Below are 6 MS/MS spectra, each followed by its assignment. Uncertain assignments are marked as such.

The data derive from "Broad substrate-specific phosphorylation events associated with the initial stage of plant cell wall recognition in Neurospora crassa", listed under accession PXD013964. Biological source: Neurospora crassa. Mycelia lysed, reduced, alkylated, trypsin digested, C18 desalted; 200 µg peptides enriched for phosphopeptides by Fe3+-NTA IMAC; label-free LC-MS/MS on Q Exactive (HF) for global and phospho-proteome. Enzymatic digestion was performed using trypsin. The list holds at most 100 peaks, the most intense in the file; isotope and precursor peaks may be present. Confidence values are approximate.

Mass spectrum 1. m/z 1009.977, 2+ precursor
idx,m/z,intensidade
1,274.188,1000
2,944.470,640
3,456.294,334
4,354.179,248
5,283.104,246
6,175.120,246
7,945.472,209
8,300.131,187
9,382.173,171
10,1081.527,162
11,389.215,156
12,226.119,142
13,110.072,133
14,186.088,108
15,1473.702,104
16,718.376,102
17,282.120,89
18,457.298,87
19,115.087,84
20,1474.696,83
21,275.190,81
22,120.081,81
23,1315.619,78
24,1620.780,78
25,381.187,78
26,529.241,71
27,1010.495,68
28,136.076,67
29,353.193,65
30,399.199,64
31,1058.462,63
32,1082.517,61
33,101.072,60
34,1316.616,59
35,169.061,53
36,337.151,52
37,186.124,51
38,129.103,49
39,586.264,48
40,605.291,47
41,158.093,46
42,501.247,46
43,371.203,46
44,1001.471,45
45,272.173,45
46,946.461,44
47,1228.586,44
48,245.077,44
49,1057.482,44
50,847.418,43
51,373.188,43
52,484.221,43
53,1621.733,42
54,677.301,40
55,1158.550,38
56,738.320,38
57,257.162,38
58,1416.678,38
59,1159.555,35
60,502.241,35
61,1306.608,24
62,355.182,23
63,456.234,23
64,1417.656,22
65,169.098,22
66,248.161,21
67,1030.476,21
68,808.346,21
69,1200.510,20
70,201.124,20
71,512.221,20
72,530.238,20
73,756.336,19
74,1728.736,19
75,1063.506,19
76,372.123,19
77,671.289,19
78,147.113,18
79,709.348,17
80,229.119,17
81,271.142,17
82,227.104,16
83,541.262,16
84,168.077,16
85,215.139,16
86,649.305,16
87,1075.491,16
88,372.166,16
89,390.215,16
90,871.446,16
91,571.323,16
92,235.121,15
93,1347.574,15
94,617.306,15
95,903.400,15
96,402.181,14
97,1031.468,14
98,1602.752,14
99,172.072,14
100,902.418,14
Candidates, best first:
* QGNVFGTSFHPELTDDVR (high, 99%)
Chemical formula: C88H131N25O30 | Protein match: glutaminase (pdx-2, Q1K8F5) | Residues the ladder does not order: Q1-G2, T14-D15
Fragment annotation: a1 = 101.07, imm(H) = 110.07, imm(F) = 120.08, a2 = 158.09, b2-H2O = 168.08, b2-NH3 = 169.06, internal-GN = 172.07, y1 = 175.12, b2 = 186.09, internal-LT = 215.14, internal-PE = 227.10, internal-HP = 235.12, y2-NH3 = 257.16, internal-GNV = 271.14, y2 = 274.19, y2 iso1 = 275.19, b3-H2O = 282.12, b3-NH3 = 283.10, b3 = 300.13, y3-H2O = 371.20, internal-SFH = 372.17, b4-H2O = 381.19, b4-NH3 = 382.17, y3 = 389.22, y3 iso1 = 390.22, b4 = 399.20, b5-NH3 = 529.24, y9++ = 541.26, b6-NH3 = 586.26, y5 = 605.29, internal-PELTDD = 671.29, y6 = 718.38, y7 = 847.42, y8 = 944.47, y8 iso1 = 945.47, prec-NH3++ = 1001.47, b10-H2O = 1057.48, b10-NH3 = 1058.46, b10 = 1075.49, y9 = 1081.53, y10 = 1228.59, y11 = 1315.62, y11 iso1 = 1316.62, y12 = 1416.68, y13 = 1473.70, y13 iso1 = 1474.70, y14-H2O = 1602.75, y14 = 1620.78

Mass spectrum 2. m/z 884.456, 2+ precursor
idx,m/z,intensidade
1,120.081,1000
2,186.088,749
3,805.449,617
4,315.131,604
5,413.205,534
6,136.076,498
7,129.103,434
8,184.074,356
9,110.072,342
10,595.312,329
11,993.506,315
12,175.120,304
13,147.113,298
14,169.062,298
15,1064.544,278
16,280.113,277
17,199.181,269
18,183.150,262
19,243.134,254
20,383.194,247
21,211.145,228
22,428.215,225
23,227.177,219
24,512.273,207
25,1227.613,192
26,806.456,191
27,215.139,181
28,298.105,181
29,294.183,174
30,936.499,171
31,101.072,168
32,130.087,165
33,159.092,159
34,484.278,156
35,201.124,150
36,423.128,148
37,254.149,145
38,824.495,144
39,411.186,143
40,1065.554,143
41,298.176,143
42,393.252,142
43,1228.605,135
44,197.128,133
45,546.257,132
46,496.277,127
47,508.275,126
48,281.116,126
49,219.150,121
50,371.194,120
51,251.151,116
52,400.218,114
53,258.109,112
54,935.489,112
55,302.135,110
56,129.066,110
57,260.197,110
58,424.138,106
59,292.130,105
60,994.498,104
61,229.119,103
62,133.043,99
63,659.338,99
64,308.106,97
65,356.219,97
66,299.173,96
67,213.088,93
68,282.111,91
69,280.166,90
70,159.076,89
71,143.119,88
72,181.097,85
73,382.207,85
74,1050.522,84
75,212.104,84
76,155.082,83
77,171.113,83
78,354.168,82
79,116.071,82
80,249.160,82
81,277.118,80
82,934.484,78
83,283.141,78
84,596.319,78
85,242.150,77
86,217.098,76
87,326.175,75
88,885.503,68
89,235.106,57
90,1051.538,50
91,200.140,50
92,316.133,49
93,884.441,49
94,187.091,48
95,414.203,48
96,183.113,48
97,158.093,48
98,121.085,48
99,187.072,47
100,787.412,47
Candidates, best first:
* GQELLYAGMPISDVFK (high, 99%)
Chemical formula: C81H126N18O24S | Protein match: Probable ATP-citrate synthase subunit 1 (B14D6.310, Q8X097) | Residues the ladder does not order: G1-Q2, P10-I11
Fragment annotation: imm(Q) = 101.07, imm(F) = 120.08, imm(F) iso1 = 121.09, y1-H2O = 129.10, y1-NH3 = 130.09, imm(Y) = 136.08, y1 = 147.11, a2 = 158.09, b2-NH3 = 169.06, b2 = 186.09, b2 iso1 = 187.09, internal-PIS-H2O = 280.17, internal-YAG = 292.13, y2 = 294.18, b3-NH3 = 298.11, internal-PIS = 298.18, internal-SDV = 302.14, b3 = 315.13, b3 iso1 = 316.13, internal-ELL = 356.22, internal-QEL = 371.19, y3 = 393.25, a4 = 400.22, b4-NH3 = 411.19, internal-PISD = 413.21, b4 = 428.22, internal-QELL = 484.28, y4 = 508.28, internal-PISDV = 512.27, y5 = 595.31, y5 iso1 = 596.32, internal-PISDVF = 659.34, y7 = 805.45, y7 iso1 = 806.46, y8 = 936.50, y9 = 993.51, y10 = 1064.54, y10 iso1 = 1065.55, y11 = 1227.61

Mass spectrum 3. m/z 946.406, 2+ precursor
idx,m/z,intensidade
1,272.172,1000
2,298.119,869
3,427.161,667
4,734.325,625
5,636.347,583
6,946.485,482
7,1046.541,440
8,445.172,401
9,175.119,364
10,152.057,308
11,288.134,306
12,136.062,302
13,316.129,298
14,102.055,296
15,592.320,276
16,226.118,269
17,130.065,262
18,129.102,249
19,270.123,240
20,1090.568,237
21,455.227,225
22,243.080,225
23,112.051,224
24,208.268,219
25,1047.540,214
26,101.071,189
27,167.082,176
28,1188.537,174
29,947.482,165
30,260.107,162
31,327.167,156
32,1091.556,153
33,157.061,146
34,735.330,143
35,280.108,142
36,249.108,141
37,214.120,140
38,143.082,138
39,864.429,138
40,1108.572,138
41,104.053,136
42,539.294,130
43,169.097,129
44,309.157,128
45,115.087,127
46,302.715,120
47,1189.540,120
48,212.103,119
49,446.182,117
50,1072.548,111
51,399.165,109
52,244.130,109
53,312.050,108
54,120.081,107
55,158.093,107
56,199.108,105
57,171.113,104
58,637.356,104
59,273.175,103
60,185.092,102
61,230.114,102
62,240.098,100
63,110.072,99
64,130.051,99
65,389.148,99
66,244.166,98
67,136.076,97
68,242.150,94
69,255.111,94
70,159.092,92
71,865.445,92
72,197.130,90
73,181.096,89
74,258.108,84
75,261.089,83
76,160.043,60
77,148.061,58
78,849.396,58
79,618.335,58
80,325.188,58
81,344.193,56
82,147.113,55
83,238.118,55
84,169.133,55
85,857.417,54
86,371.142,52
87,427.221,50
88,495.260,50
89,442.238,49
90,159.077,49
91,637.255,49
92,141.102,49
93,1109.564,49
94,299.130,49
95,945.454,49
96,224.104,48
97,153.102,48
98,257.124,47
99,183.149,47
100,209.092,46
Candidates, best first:
* EWEMQPTQQPPTS[+79.9663]PR (fairly high, 90%)
* EWEMQPTQQPPT[+79.9663]SPR (very low, 5%)
Chemical formula: C78H119N22O29PS | Protein match: Uncharacterized protein (NCU00938, Q7SFA9) | Residues the ladder does not order: E1-W2, M4-Q5, P6-Q9, P10-S13
Fragment annotation for the leading candidate: imm(Q) = 101.07, a1 = 102.06, imm(M) = 104.05, y1-NH3 = 158.09, imm(W) = 159.09, internal-PT-CO = 171.11, y1 = 175.12, internal-PT-H2O = 181.10, internal-PT = 199.11, internal-TQ-H2O = 212.10, internal-QP = 226.12, internal-TQ = 230.11, internal-EM-H2O = 243.08, internal-QQ = 257.12, internal-MQ = 260.11, internal-EM = 261.09, y2 = 272.17, y2 iso1 = 273.18, a2 = 288.13, b2-H2O = 298.12, internal-QPT-H2O = 309.16, b2 = 316.13, internal-QPT = 327.17, internal-EMQ = 389.15, b3-H2O = 427.16, y4-H3PO4 = 442.24, b3 = 445.17, internal-QPTQ = 455.23, y5-H3PO4 = 539.29, y6-H3PO4 = 636.35, y6-H3PO4 iso1 = 637.36, y6 = 734.33, y6 iso1 = 735.33, y10-H3PO4 = 1090.57, y10 = 1188.54, y10 iso1 = 1189.54

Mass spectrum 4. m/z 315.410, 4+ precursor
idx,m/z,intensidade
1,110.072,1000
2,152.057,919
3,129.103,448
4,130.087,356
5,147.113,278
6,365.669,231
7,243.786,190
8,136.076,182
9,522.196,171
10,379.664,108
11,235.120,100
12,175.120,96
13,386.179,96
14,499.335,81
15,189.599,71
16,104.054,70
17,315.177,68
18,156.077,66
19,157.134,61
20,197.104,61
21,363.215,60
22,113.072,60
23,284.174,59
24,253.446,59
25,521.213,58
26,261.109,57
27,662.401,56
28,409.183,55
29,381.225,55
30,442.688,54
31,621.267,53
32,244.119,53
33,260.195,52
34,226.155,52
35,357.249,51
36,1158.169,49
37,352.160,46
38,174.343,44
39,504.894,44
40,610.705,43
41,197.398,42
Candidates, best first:
* [-17.0265]-QGTHDVHGSPLK (high, 99%)
Chemical formula: C54H83N17O18 | Protein match: Transketolase (NCU01328, F5HDV2) | Residues the ladder does not order: Q1-D5, G8-S9
Fragment annotation: imm(H) = 110.07, y1-H2O = 129.10, y1-NH3 = 130.09, y1 = 147.11, b7+++ = 253.45, y2 = 260.20, internal-HDV = 352.16, y3 = 357.25, b7++ = 379.66, internal-DVHG = 409.18, b9-H2O++ = 442.69, b5 = 522.20, b6 = 621.27

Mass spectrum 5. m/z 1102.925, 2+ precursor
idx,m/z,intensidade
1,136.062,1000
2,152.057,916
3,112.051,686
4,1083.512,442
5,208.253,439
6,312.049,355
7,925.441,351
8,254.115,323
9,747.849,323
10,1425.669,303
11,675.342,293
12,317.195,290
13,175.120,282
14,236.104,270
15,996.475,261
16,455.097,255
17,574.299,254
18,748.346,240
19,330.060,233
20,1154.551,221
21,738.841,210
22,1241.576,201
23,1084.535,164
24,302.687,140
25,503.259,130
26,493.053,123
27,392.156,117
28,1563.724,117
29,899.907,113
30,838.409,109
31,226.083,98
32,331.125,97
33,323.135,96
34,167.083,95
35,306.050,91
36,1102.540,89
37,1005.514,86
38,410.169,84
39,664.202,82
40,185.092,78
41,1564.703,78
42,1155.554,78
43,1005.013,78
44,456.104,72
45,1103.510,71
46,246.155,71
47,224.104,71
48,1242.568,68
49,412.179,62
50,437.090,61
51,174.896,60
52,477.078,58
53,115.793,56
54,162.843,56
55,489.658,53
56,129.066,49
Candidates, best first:
* SSSS[+79.9663]PSS[+79.9663]PSSASASYTAGEAAR (low, 55%)
* SSS[+79.9663]SPSS[+79.9663]PSSASASYTAGEAAR (very low, 15%)
* SS[+79.9663]SSPSS[+79.9663]PSSASASYTAGEAAR (very low, 10%)
* S[+79.9663]SSSPSS[+79.9663]PSSASASYTAGEAAR (very low, 10%)
Protein match: Uncharacterized protein (NCU16555, V5IPF4)
Fragment annotation for the leading candidate: y1 = 175.12, y2 = 246.16, y3 = 317.20, b4-H3PO4 = 331.13, y5 = 503.26, y6 = 574.30, y7 = 675.34, y16-H3PO4++ = 747.85, y16-H3PO4++ iso1 = 748.35, y8 = 838.41, y9 = 925.44, y10 = 996.48, y11 = 1083.51, y12 = 1154.55, y12 iso1 = 1155.55, y13 = 1241.58, y15 = 1425.67

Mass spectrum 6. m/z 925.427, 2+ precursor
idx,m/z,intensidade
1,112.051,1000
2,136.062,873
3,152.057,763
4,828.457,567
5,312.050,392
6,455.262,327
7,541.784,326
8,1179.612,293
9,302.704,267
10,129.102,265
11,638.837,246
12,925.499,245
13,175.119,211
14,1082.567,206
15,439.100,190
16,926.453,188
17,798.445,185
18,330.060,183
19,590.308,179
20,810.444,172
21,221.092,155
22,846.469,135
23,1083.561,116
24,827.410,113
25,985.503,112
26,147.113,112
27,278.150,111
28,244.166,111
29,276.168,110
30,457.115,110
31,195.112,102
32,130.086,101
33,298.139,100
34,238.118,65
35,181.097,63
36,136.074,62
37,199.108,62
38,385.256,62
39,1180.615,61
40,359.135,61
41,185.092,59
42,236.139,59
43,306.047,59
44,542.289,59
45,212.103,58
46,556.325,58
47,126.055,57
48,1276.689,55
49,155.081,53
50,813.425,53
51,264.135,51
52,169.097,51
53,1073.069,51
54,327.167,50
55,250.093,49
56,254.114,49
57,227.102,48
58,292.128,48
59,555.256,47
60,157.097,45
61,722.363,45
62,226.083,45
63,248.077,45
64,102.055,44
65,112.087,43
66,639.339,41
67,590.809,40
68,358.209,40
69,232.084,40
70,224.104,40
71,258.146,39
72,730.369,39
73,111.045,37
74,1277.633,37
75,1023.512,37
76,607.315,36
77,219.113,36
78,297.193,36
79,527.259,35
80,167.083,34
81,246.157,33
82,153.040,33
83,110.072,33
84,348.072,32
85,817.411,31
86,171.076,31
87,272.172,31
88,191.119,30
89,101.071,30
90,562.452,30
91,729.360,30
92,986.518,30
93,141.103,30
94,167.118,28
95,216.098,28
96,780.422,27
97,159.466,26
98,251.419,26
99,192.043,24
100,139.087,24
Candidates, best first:
* GYATT[+79.9663]PPPPASSSPAVNR (low, 55%)
* GYAT[+79.9663]TPPPPASSSPAVNR (low, 40%)
Protein match: M-phase inducer phosphatase (NCU02496, Q7SG68)
Fragment annotation for the leading candidate: imm(R-NH3) = 112.09, imm(Y) = 136.07, y1 = 175.12, b2 = 221.09, a3 = 264.14, b3 = 292.13, y11++ = 541.78, y11++ iso1 = 542.29, y5 = 556.33, y12++ = 590.31, y12++ iso1 = 590.81, y13++ = 638.84, y13++ iso1 = 639.34, y8 = 817.41, y10 = 985.50, y11 = 1082.57, y11 iso1 = 1083.56, y12 = 1179.61, y12 iso1 = 1180.62, y13 = 1276.69